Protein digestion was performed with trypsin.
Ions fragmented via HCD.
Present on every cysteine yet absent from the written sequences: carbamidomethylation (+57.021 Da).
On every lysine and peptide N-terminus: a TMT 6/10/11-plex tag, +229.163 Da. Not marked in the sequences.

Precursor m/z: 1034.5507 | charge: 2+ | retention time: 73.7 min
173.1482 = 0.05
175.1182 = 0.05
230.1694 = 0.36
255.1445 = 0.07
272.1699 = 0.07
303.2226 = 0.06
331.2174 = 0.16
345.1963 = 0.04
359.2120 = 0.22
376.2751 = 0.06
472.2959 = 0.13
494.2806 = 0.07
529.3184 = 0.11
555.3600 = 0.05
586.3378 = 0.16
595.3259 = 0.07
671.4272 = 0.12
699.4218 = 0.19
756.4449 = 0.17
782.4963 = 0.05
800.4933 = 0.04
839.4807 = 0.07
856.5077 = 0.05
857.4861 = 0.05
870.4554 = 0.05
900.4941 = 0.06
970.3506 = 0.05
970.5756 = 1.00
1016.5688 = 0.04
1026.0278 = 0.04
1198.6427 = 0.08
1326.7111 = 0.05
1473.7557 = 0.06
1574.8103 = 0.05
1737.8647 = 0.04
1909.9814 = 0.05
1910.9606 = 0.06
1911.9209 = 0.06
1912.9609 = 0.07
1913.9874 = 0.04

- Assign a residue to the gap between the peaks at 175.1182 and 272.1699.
  The difference is 97.0517, which corresponds to proline (P), residue mass 97.0528.

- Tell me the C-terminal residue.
  R, that is, arginine.

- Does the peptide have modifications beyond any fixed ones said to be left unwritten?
  No modification to report.

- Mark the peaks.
  y1+ (175.1182), cleaved tag (230.1694), y2-NH3+ (255.1445), y2+ (272.1699), a1+ (303.2226), b1+ (331.2174), b2+ (494.2806), y5+ (555.3600), b3+ (595.3259), y7+ (782.4963), b5+ (870.4554), precursor-NH3++ (1026.0278), y11+ (1198.6427), y12+ (1326.7111), y13+ (1473.7557), y14+ (1574.8103), y15+ (1737.8647)

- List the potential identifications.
  TYTFQGTEENIGILPR
Estimated probability: 99%